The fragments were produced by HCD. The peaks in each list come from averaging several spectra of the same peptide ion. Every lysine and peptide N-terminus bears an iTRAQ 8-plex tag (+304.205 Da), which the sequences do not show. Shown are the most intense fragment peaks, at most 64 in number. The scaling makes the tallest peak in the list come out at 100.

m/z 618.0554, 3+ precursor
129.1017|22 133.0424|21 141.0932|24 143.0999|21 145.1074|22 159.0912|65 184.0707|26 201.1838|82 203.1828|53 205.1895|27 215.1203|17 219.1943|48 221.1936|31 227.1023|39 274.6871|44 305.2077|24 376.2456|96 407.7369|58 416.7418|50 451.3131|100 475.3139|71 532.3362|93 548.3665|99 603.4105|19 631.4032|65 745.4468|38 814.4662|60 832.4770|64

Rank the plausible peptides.
AVGVNSIVLFPK, 99%

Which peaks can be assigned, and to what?
274.69 y2++, 305.21 intact tag, 376.25 b1, 451.31 y1, 475.31 b2, 532.34 b3, 548.37 y2, 603.41 a4, 631.40 b4, 745.45 b5, 814.47 b6-H2O, 832.48 b6

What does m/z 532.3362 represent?
That peak, m/z 532.3362, is b3: the first 3 residues (AVG), charge 1+.

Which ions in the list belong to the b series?
b1, b2, b3, b4, b5 and b6.